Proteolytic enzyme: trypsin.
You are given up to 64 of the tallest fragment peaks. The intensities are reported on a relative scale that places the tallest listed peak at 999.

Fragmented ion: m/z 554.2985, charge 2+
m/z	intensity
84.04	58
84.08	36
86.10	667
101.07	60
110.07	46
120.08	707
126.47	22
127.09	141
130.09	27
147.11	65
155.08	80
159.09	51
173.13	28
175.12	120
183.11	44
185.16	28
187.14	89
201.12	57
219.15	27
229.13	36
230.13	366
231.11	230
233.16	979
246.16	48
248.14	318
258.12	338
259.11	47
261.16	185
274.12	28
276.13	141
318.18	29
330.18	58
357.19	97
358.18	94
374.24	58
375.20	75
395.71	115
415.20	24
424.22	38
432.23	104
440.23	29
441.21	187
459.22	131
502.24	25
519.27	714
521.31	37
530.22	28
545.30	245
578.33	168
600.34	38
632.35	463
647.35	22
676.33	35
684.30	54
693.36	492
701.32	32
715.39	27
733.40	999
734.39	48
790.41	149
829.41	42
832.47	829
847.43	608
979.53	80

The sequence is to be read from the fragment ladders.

The precursor sits at m/z 554.2985 with charge 2+, so the neutral mass is 1106.582 Da.

Reading the y ions from the C-terminus, with water plus a proton (19.018) as the start:
y1 175.12: +156.10 = R
y2 246.16: +71.04 = A
y3 432.23: +186.07 = W
y4 519.27: +87.04 = S
y5 632.35: +113.08 = L/I
y6 733.40: +101.05 = T
y7 832.47: +99.07 = V
y8 979.53: +147.06 = F
Last y -> MH+ (whole peptide): 128.06 = Q

The b-ion series, read from the N-terminus, with a start of 1.007 (one proton):
b2 276.13: +275.12 = a gap that may be F + Q, or K + M(+15.99) (this step gives no order)
b3 375.20: +99.07 = V

Assigned peptide QFVTISWAR, theoretical mass 1106.587 Da. The masses do not tell L from I, so that choice is not read from the ladders.

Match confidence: 90%
Fragment matches: 175.12 y1 +R, 246.16 y2 +A, 432.23 y3 +W, 519.27 y4 +S, 632.35 y5 +I, 733.40 y6 +T, 832.47 y7 +V, 979.53 y8 +F, 276.13 b2 +QF, 375.20 b3 +V, 229.13 y2-17, 415.20 y3-17, 502.24 y4-17, 715.39 y6-18, 258.12 b2-18, 259.11 b2-17, 357.19 b3-18, 358.18 b3-17, 459.22 b4-17, 101.07 a1, 248.14 a2, 545.30 p-18^2, 173.13 internal VT-28, 183.11 internal VT-18, 201.12 internal VT, 274.12 internal SW, 84.04 immonium Q-17, 86.10 immonium L/I, 120.08 immonium F, 159.09 immonium W